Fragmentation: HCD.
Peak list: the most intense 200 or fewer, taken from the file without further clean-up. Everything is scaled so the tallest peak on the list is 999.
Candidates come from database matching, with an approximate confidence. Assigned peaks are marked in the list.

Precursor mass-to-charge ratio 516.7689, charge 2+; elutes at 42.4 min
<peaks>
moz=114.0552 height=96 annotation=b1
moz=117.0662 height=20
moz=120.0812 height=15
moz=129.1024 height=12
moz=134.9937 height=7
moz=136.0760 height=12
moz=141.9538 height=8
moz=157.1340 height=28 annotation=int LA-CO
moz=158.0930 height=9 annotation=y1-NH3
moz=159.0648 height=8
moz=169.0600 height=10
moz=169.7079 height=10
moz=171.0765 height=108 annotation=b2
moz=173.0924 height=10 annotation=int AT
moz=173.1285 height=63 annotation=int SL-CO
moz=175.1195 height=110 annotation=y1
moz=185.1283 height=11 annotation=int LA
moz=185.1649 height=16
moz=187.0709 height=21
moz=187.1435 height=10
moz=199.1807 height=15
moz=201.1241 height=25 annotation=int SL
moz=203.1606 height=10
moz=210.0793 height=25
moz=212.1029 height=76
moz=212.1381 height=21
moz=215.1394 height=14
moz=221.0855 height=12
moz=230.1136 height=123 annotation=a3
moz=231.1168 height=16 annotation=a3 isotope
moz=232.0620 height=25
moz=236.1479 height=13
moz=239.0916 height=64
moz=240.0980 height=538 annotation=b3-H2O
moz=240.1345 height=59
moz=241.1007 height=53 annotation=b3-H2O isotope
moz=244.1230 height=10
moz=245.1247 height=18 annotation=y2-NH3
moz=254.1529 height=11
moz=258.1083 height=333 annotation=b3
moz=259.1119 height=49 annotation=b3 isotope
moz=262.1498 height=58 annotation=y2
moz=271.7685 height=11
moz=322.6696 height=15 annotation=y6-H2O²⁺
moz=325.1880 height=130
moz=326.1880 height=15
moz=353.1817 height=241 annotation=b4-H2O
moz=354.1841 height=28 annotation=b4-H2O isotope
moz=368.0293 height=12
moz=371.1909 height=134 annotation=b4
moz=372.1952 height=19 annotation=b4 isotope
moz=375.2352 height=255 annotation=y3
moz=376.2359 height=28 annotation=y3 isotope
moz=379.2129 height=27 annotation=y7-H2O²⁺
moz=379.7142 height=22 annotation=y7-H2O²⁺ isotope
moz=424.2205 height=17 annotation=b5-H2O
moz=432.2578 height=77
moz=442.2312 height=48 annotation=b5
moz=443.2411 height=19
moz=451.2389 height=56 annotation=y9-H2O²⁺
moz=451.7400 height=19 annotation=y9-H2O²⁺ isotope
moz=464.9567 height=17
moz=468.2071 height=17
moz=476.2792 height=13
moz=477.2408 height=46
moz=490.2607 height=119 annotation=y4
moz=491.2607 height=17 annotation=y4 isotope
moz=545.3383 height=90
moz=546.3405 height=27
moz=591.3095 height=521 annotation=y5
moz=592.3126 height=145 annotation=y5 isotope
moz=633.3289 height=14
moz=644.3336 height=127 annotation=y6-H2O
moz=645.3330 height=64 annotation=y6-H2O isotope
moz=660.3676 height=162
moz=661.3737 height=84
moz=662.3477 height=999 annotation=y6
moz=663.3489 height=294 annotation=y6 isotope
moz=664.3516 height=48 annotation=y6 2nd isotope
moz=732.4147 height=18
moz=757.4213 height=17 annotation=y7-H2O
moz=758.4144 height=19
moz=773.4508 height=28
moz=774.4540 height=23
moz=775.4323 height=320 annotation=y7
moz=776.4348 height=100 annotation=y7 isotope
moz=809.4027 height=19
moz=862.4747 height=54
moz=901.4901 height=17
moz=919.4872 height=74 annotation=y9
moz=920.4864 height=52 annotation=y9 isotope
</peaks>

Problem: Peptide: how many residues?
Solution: A total of 10 residues.

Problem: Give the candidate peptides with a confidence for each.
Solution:
1. [Acetyl]-AGSLATDLSR (99%)

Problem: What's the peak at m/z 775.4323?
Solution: The annotation at m/z 775.4323 is y7, which stands for the last 7 residues (LATDLSR), charge 1+.

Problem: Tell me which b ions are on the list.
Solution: b1, b2, b3, b4 and b5.

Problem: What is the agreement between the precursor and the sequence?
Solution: theoretical_mz=516.7696; error=-1.4 ppm.

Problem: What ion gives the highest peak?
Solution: At m/z 662.3477: y6, corresponding to the last 6 residues (ATDLSR), charge 1+.